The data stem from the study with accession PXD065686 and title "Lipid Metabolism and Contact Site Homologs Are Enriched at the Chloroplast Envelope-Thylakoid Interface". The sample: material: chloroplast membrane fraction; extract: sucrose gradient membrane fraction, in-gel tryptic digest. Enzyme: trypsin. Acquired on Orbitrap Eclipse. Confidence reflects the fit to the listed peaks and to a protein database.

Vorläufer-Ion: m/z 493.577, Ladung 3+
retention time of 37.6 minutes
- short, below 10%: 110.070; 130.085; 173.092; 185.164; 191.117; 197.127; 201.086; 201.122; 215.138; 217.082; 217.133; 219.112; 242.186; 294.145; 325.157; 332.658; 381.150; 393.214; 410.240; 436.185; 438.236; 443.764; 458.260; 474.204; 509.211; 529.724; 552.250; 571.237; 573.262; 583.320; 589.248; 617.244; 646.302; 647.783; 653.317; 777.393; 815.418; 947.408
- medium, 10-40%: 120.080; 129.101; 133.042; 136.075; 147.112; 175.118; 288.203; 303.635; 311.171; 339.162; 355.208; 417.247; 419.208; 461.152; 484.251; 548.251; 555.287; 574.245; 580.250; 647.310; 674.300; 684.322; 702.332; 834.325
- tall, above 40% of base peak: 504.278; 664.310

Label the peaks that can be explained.
175.118 is y1; 288.203 is y2; 417.247 is y3; 504.278 is y4; 664.310 is y5; 332.658 is y5++; 777.393 is y6; 242.186 is b2; 458.260 is b4; 702.332 is b6; 815.418 is b7; 646.302 is y5-H2O; 684.322 is b6-H2O; 461.152 is int TDDE; 133.042 is immonium C(cam)

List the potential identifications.
  LKTDDEIC(cam)SEIR (prob. 99%)

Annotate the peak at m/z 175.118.
m/z 175.118 represents y1, namely the last residue (R), charge 1+.